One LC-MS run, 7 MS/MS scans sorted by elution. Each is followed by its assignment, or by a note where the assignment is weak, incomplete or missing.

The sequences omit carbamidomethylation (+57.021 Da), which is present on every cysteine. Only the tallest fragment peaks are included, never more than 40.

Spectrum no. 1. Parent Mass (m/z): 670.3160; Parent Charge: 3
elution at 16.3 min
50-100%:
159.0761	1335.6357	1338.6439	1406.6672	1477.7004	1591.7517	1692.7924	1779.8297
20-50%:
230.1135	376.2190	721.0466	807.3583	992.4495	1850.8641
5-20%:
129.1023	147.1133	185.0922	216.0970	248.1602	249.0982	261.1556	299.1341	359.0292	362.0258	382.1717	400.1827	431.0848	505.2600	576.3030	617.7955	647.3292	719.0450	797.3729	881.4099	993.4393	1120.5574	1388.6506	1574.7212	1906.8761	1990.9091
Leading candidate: TGASTNAATNKGQCAAEGATK
ID confidence: 99%
Fragment assignments:
mz,ion
129.1023,y1-H2O
147.1133,y1
159.0761,b2
216.0970,TN internal
230.1135,b3
248.1602,y2
299.1341,b4-H2O
376.2190,y4
400.1827,b5-H2O
505.2600,y5
576.3030,y6
617.7955,y12++
647.3292,y7
807.3583,y8
992.4495,y10
1120.5574,y11
1335.6357,y13
1388.6506,y14-H2O
1406.6672,y14
1477.7004,y15
1574.7212,y16-NH3
1591.7517,y16
1692.7924,y17
1779.8297,y18
1850.8641,y19

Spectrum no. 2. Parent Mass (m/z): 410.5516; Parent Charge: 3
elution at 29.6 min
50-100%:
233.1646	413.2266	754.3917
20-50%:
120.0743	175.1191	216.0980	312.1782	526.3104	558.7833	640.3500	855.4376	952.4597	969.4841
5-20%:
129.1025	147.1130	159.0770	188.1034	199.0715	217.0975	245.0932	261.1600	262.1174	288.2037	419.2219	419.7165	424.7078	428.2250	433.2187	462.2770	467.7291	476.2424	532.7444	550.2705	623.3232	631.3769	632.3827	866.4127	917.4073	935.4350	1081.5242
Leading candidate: IFNTNNLTHR
ID confidence: 99%
Fragment assignments:
mz,ion
175.1191,y1
188.1034,NT-CO internal
216.0980,NT internal
233.1646,a2
261.1600,b2
262.1174,FN internal
312.1782,y2
413.2266,y3
419.2219,y7-H2O++
419.7165,y7-NH3++
428.2250,y7++
526.3104,y4
550.2705,y9-NH3++
558.7833,y9++
623.3232,y5-NH3
640.3500,y5
754.3917,y6
855.4376,y7
952.4597,y8-NH3
969.4841,y8

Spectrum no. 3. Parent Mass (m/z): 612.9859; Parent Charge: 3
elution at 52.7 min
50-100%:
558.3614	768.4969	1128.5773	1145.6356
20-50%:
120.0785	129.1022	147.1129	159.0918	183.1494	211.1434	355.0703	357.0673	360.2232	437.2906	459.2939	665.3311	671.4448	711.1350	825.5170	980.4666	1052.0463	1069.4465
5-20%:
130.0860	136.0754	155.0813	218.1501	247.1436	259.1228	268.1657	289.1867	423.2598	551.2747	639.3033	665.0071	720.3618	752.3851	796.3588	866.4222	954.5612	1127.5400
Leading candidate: WGIHGNMSEGPIVVAAAK
ID confidence: 99%
Fragment assignments:
mz,ion
129.1022,y1-H2O
130.0860,y1-NH3
147.1129,y1
155.0813,GP internal
159.0918,immonium W
183.1494,PI-CO internal
211.1434,PI internal
218.1501,y2
268.1657,GPI internal
289.1867,y3
360.2232,y4
459.2939,y5
551.2747,b5
558.3614,y6
671.4448,y7
768.4969,y8
796.3588,b7
825.5170,y9
954.5612,y10
1069.4465,b10
Probably co-isolated: VFNNIDDYVK, 2+, precursor 613.81. Ions: b2 247.1436, y6 752.3851, y7 866.4222, y8 980.4666, y9 1127.5400

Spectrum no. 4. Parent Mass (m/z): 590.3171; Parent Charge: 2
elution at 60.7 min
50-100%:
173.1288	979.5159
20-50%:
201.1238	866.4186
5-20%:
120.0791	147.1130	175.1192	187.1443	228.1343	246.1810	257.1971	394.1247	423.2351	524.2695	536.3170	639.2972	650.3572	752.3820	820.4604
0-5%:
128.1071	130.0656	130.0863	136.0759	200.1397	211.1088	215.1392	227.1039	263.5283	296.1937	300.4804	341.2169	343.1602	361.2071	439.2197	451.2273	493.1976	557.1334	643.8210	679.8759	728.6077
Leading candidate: SILNLDYDVK
ID confidence: 99%
Fragment assignments:
mz,ion
130.0863,y1-NH3
136.0759,immonium Y
147.1130,y1
173.1288,a2
200.1397,LN-CO internal
201.1238,b2
228.1343,LN internal
246.1810,y2
296.1937,b3-H2O
341.2169,ILN internal
343.1602,NLD internal
361.2071,y3
394.1247,DYD internal
524.2695,y4
639.2972,y5
752.3820,y6
866.4186,y7
979.5159,y8

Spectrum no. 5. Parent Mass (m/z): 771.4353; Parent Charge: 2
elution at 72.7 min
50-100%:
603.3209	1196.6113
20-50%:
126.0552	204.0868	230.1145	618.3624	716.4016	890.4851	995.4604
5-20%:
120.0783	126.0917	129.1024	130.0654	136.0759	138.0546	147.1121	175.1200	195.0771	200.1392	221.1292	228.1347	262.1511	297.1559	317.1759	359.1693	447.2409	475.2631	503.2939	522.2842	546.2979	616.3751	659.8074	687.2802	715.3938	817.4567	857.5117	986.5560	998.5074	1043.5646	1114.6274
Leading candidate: NLSIQEQLIGTIGR
ID confidence: 99%
Fragment assignments:
mz,ion
175.1200,y1
200.1392,a2
228.1347,b2
297.1559,b3-H2O
503.2939,y5
616.3751,y6
857.5117,y8
986.5560,y9
1114.6274,y10

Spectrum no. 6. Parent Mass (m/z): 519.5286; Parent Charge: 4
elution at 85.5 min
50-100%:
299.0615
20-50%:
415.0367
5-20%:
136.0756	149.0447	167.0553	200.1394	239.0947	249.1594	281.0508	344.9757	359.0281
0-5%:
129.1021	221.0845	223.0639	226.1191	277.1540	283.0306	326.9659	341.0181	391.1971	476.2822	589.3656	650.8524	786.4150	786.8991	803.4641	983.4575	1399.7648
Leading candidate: LYNLGDVFNHVVDISNKK
ID confidence: 90%
Fragment assignments:
mz,ion
129.1021,y1-H2O
136.0756,immonium Y
249.1594,a2
277.1540,b2
391.1971,b3
476.2822,y4
589.3656,y5
650.8524,y11++
786.4150,y14++
803.4641,y7
1399.7648,y12

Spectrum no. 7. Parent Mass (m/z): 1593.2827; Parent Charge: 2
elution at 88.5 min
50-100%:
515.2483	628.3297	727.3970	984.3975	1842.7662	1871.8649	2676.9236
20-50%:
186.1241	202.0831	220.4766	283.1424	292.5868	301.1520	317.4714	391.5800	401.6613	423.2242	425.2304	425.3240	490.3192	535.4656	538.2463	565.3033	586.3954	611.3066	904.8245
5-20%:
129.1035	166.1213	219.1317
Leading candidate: VIDVSNVIGTNTTPAVYSGSLLSMNNDFEK
ID confidence: 60%
Fragment assignments:
mz,ion
423.2242,y3
538.2463,y4
611.3066,b6-NH3
628.3297,b6
727.3970,b7
984.3975,y8
1871.8649,y17

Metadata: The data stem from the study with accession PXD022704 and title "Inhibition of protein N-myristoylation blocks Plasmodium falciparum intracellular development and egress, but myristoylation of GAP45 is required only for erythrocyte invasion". Sample: Plasmodium falciparum 3D7. Saponin-lysed parasites; YnMyr-labelled proteins clicked to AzTB biotin, neutravidin-enriched, reduced, alkylated, on-bead trypsin digested, StageTip desalted; nanoLC C18 50 cm, Q Exactive DDA HCD, label-free quantification. The sample: strain: 3D7; material: schizont-stage parasites (saponin-lysed infected erythrocytes); treatment: vehicle (DMSO); time: 11 hours labelling, 34 to 45 hours post-invasion; medium: RPMI 1640 with Albumax II; extract: YnMyr-labelled proteins, neutravidin enriched. Enzymatic digestion was performed using trypsin. Data were collected on Q Exactive.